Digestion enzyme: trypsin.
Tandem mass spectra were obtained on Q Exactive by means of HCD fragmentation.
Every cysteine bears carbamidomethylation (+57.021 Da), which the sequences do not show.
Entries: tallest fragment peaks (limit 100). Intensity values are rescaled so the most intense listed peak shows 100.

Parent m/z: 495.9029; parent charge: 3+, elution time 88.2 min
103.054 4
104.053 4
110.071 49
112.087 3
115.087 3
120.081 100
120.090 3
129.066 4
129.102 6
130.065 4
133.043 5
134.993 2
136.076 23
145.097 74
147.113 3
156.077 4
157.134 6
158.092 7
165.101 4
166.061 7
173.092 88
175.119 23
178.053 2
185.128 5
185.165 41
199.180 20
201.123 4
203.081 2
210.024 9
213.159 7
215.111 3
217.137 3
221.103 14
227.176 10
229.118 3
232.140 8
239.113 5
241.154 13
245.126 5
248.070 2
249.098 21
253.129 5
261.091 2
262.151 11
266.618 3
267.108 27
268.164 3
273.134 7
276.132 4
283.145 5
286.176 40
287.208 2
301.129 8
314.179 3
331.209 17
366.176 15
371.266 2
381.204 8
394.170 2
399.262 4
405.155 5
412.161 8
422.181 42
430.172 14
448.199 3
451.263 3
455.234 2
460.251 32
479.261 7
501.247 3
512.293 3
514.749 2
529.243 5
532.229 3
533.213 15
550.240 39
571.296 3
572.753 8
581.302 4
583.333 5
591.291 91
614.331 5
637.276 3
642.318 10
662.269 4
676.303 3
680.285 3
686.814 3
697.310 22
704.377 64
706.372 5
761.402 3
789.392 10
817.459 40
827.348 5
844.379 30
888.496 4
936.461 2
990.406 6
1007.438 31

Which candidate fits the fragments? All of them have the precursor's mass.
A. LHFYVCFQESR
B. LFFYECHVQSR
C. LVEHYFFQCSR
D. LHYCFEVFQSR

Best fit: C
Matched b and y ions stand at 3 for A, 4 for B, 15 for C and 3 for D.

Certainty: 99%
Identified fragments:
| m/z | ion |
|---|---|
| 120.081 | imm F |
| 110.071 | imm H |
| 422.181 | y3 |
| 185.165 | a2 |
| 550.240 | y4 |
| 1007.438 | y7 |
| 844.379 | y6 |
| 267.108 | y4-NH3 2+ |
| 136.076 | imm Y |
| 175.119 | y1 |
| 697.310 | y5 |
| 366.176 | internal VEH |
| 533.213 | y4-NH3 |
| 430.172 | internal EHY |
| 262.151 | y2 |
| 789.392 | b6 |
| 642.318 | b5 |
| 572.753 | y8 2+ |
| 412.161 | internal EHY-H2O |
| 301.129 | internal HY |
| 213.159 | b2 |
| 273.134 | internal HY-CO |
| 479.261 | b4 |
| 158.092 | y1-NH3 |
| 990.406 | y7-NH3 |
| 245.126 | y2-NH3 |
| 827.348 | y6-NH3 |
| 133.043 | imm C(cam) |
| 529.243 | internal VEHY |
| 614.331 | a5 |
| 405.155 | y3-NH3 |
| 201.123 | internal VE-CO |
| 276.132 | internal FQ |
| 451.263 | a4 |
| 680.285 | y5-NH3 |
| 229.118 | internal VE |
| 266.618 | y4-H2O 2+ |
| 112.087 | imm R-NH3 |
| 637.276 | y9 2+ |
| 448.199 | internal HYF |
| 532.229 | y4-H2O |
| 761.402 | a6 |
| 686.814 | y10 2+ |
| 203.081 | y3-NH3 2+ |
| 936.461 | b7 |
| 248.070 | internal CS |